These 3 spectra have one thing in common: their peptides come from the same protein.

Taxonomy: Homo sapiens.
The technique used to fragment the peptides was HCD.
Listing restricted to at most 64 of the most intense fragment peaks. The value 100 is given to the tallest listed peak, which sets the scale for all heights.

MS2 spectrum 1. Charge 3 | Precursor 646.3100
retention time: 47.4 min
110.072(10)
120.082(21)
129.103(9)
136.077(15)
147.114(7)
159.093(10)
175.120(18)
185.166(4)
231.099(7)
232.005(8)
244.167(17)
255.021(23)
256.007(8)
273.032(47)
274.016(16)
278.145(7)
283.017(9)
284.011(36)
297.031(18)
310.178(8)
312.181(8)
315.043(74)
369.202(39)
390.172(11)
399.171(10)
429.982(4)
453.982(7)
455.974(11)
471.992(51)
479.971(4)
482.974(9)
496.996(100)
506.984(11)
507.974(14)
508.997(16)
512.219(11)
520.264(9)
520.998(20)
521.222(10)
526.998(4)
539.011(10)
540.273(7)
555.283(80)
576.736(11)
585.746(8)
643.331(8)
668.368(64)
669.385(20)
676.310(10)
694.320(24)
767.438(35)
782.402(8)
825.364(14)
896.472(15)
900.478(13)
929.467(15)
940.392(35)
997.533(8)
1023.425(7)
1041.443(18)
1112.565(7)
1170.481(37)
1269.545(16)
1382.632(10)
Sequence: Q(+0.98)ARSSYMDTEVLWGHR (99%)
Peaks accounted for:
110.072(10) H immonium
120.082(21) ?
129.103(9) ?
136.077(15) Y immonium
147.114(7) ?
159.093(10) W immonium
175.120(18) y1
185.166(4) ?
231.099(7) int. TE
232.005(8) ?
244.167(17) ?
255.021(23) ?
256.007(8) ?
273.032(47) ?
274.016(16) ?
278.145(7) y4²⁺
283.017(9) ?
284.011(36) ?
297.031(18) ?
310.178(8) ?
312.181(8) y2
315.043(74) ?
369.202(39) y3
390.172(11) ?
399.171(10) ?
429.982(4) ?
453.982(7) ?
455.974(11) ?
471.992(51) ?
479.971(4) ?
482.974(9) ?
496.996(100) ?
506.984(11) ?
507.974(14) ?
508.997(16) ?
512.219(11) b9-H2O²⁺
520.264(9) ?
520.998(20) ?
521.222(10) b9²⁺
526.998(4) ?
539.011(10) ?
540.273(7) ?
555.283(80) y4
576.736(11) b10-H2O²⁺
585.746(8) b10²⁺
643.331(8) ?
668.368(64) y5
669.385(20) ?
676.310(10) b6-H2O
694.320(24) b6
767.438(35) y6
782.402(8) ?
825.364(14) b7
896.472(15) y7
900.478(13) ?
929.467(15) ?
940.392(35) b8
997.533(8) y8
1023.425(7) b9-H2O
1041.443(18) b9
1112.565(7) y9
1170.481(37) b10
1269.545(16) b11
1382.632(10) b12

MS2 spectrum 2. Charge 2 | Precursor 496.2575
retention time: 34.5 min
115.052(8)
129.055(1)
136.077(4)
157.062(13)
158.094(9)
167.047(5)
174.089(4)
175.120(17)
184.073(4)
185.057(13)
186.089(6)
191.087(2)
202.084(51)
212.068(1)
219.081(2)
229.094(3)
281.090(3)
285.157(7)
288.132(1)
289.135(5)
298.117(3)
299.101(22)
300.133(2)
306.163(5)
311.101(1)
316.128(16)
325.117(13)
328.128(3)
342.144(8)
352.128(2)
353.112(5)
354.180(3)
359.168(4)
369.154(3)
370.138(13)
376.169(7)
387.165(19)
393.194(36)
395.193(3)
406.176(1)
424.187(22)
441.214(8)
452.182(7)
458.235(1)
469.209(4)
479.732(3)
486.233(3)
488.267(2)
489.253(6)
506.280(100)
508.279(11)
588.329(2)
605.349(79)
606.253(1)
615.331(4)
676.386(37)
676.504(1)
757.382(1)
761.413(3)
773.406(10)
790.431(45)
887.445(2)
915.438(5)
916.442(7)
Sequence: SNNAVISMR (99%)
Peaks accounted for:
115.052(8) ?
129.055(1) ?
136.077(4) ?
157.062(13) ?
158.094(9) y1-NH3
167.047(5) ?
174.089(4) a2
175.120(17) y1
184.073(4) b2-H2O
185.057(13) b2-NH3
186.089(6) int. NA
191.087(2) int. SM-CO
202.084(51) b2
212.068(1) ?
219.081(2) int. SM
229.094(3) int. NN
281.090(3) ?
285.157(7) int. NAV
288.132(1) a3
289.135(5) y2-NH3
298.117(3) b3-H2O
299.101(22) b3-NH3
300.133(2) int. NNA
306.163(5) y2
311.101(1) ?
316.128(16) b3
325.117(13) ?
328.128(3) ?
342.144(8) ?
352.128(2) ?
353.112(5) ?
354.180(3) ?
359.168(4) a4
369.154(3) b4-H2O
370.138(13) b4-NH3
376.169(7) y3-NH3
387.165(19) b4
393.194(36) y3
395.193(3) ?
406.176(1) ?
424.187(22) ?
441.214(8) ?
452.182(7) ?
458.235(1) ?
469.209(4) b5-NH3
479.732(3) ?
486.233(3) b5
488.267(2) y4-H2O
489.253(6) y4-NH3
506.280(100) y4
508.279(11) ?
588.329(2) ?
605.349(79) y5
606.253(1) ?
615.331(4) ?
676.386(37) y6
676.504(1) ?
757.382(1) ?
761.413(3) ?
773.406(10) y7-NH3
790.431(45) y7
887.445(2) y8-NH3
915.438(5) ?
916.442(7) ?

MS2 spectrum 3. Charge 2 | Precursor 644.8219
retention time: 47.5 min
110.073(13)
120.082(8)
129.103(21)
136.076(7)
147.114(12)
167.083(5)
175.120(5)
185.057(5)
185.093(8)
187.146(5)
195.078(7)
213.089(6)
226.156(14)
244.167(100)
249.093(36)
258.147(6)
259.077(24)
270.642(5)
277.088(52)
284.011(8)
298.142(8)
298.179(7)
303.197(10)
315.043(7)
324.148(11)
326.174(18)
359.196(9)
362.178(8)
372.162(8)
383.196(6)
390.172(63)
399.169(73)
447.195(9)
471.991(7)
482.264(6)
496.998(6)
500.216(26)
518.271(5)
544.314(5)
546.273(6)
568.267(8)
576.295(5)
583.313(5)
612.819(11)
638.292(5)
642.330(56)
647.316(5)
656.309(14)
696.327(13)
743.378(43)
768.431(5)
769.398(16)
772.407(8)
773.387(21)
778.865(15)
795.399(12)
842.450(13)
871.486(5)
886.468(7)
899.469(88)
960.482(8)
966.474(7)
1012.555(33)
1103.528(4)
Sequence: M(+15.99)EIGVTPWDPK (99%)
Peaks accounted for:
110.073(13) ?
120.082(8) ?
129.103(21) y1-H2O
136.076(7) ?
147.114(12) y1
167.083(5) ?
175.120(5) ?
185.057(5) ?
185.093(8) ?
187.146(5) ?
195.078(7) ?
213.089(6) b2-CH4SO
226.156(14) y2-H2O
244.167(100) y2
249.093(36) a2
258.147(6) int. GVT
259.077(24) b2-H2O
270.642(5) ?
277.088(52) b2
284.011(8) ?
298.142(8) ?
298.179(7) int. VTP
303.197(10) ?
315.043(7) ?
324.148(11) ?
326.174(18) b3-CH4SO
359.196(9) y3
362.178(8) a3
372.162(8) b3-H2O
383.196(6) b4-CH4SO
390.172(63) b3
399.169(73) int. PWD
447.195(9) b4
471.991(7) ?
482.264(6) b5-CH4SO
496.998(6) ?
500.216(26) int. TPWD
518.271(5) ?
544.314(5) ?
546.273(6) ?
568.267(8) ?
576.295(5) ?
583.313(5) b6-CH4SO
612.819(11) p-CH4SO²⁺
638.292(5) ?
642.330(56) y5
647.316(5) b6
656.309(14) ?
696.327(13) ?
743.378(43) y6
768.431(5) ?
769.398(16) ?
772.407(8) ?
773.387(21) ?
778.865(15) ?
795.399(12) ?
842.450(13) y7
871.486(5) ?
886.468(7) ?
899.469(88) y8
960.482(8) ?
966.474(7) ?
1012.555(33) y9
1103.528(4) ?

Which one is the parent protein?
G protein-activated inward rectifier potassium channel 4 (KCNJ5, P48544).

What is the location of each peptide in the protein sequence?
MEIGVTPWDPK (13-23), SNNAVISMR (203-211), QARSSYMDTEVLWGHR (317-332).

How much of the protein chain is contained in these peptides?
The coverage comes to 36 of 419 residues, or 9%.